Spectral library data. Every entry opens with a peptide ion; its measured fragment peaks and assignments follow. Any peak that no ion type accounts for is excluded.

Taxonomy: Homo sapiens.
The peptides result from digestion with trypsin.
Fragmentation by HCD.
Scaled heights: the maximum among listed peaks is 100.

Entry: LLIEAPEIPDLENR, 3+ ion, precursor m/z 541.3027
175.120|3 "y1+", 199.109|3 "internal PE-CO", 199.182|10 "a2+", 213.089|9 "internal PD", 227.104|23 "internal PE"
227.177|12 "b2+", 243.136|4 "internal IE", 289.164|10 "y2+", 298.141|2 "internal EAP", 314.174|9 "internal IEA"
340.190|13 "internal PEI", 372.191|49 "y6++", 418.207|8 "y3+", 427.258|11 "internal LIEA", 469.303|3 "b4+"
531.293|31 "y4+", 646.321|27 "y5+", 743.372|100 "y6+", 766.442|9 "b7+", 856.461|9 "y7+"
Match probability: 99%